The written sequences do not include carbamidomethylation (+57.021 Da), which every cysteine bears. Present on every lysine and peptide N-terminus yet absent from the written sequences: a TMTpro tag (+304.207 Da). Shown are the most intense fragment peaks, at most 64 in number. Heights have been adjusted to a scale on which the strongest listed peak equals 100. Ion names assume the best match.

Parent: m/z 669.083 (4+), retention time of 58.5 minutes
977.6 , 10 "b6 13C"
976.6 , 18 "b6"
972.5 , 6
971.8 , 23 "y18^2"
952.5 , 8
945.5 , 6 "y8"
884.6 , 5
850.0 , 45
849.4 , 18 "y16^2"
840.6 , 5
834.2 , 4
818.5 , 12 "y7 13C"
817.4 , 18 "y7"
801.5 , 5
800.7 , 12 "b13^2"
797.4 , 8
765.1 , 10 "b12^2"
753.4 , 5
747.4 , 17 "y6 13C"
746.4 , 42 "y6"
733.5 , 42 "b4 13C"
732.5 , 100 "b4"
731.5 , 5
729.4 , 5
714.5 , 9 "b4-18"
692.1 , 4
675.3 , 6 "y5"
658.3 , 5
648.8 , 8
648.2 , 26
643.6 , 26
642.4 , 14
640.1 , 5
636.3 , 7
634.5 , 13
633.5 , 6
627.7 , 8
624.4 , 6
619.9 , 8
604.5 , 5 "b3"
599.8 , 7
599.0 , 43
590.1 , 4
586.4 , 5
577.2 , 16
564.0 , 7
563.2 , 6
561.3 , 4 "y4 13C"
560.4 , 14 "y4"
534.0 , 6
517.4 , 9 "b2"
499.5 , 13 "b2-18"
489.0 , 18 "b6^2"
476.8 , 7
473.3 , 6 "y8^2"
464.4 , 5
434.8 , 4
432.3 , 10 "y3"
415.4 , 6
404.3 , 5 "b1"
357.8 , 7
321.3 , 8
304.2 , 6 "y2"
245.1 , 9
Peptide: VLSQPM[Oxidation]PPTAGEAEQAADQQER (prob. 99%)
Modifications: oxidation on M6
Precursor neutral mass: 2672.303 Da

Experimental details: Sample source (organism): Homo sapiens. Sample conditions: strain: HEK293T; material: cell lysate, soluble fraction after heating; treatment: thermal gradient 42-62 °C (PISA); fraction: 2. The protease used was trypsin. Measured on Orbitrap Eclipse (CID). MS2 resolution: low (0.5 m/z tolerance).